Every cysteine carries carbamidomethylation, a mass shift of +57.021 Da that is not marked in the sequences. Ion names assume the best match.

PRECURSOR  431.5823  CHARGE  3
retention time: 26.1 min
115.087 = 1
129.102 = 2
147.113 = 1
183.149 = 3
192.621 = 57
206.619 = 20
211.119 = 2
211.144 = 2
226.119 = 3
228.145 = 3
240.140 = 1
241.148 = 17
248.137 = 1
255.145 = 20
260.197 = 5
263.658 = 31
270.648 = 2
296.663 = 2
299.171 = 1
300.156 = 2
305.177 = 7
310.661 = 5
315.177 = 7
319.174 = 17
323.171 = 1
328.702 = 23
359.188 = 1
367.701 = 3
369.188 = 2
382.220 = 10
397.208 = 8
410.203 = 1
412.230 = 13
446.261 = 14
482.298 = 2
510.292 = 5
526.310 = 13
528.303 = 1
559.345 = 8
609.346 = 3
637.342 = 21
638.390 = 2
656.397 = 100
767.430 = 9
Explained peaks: [(147.113, "y1"), (260.197, "y2"), (446.261, "y4"), (559.345, "y5"), (656.397, "y6"), (328.702, "y6^2"), (228.145, "b2"), (315.177, "b3"), (412.230, "b4"), (206.619, "b4^2"), (255.145, "b5^2"), (637.342, "b6"), (319.174, "b6^2"), (367.701, "b7^2"), (129.102, "y1-H2O"), (638.390, "y6-H2O"), (767.430, "y7-NH3"), (211.119, "b2-NH3"), (310.661, "b6-NH3^2"), (359.188, "b7-NH3^2"), (609.346, "a6"), (183.149, "int(PL-CO)"), (211.144, "int(PL)"), (226.119, "int(PQ)"), (300.156, "int(LGE)"), (323.171, "int(PPQ)"), (397.208, "int(PLGE)"), (410.203, "int(SPPQ)"), (510.292, "int(PLGEL)")]
Assignment: ARSPPQPLGELK
Confidence: 0.99
Other candidates: -
Formula: C57H97N17O17; Precursor mass error: +0.2 ppm; Intensity explained: 67%

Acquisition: Acquired with HCD fragmentation. Sample: chemically synthesised peptides.